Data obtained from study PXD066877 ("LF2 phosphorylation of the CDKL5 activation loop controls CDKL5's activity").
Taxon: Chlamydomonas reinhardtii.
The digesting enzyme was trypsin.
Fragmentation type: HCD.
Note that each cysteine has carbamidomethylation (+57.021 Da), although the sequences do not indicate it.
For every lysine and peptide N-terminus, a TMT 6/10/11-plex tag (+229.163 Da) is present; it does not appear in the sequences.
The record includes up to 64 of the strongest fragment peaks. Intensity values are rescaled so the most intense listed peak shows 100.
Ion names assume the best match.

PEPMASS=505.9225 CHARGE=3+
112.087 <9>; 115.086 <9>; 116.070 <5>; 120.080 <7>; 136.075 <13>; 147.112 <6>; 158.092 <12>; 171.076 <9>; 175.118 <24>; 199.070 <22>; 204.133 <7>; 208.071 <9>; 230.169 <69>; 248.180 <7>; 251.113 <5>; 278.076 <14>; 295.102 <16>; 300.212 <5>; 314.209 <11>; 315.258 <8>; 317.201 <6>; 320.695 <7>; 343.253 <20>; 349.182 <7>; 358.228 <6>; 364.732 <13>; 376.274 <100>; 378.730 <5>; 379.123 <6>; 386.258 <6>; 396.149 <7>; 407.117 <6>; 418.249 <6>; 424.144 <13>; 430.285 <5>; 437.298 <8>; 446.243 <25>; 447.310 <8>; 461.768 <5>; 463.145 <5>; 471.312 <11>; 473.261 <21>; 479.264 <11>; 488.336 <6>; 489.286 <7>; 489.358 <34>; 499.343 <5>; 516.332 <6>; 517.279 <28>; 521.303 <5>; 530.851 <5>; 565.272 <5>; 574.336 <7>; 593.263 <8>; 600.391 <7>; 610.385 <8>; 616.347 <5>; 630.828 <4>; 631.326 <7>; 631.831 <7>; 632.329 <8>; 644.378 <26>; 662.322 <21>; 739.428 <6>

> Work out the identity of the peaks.
- 175.118: y1
- 349.182: y3
- 343.253: b1
- 471.312: b2
- 314.209: b3^2
- 378.730: b4^2
- 158.092: y1-NH3
- 565.272: y5-H3PO4
- 662.322: y6-H3PO4
- 610.385: b3-NH3
- 739.428: b4-NH3
- 418.249: b5-H2O^2
- 461.768: b6-H3PO4^2
- 315.258: a1
- 473.261: parent-H3PO4^3
- 112.087: R-NH3 immonium
- 120.080: F immonium
- 230.169: whole tag

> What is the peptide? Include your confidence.
LQREPS[Phospho]FSSR, probability 95%

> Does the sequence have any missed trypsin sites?
1 found, after R3.

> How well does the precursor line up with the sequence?
Using the theoretical m/z of 505.9221, one obtains an error of +0.7 ppm.

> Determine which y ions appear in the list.
y1 and y3.

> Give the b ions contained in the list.
b1, b2, b3 and b4.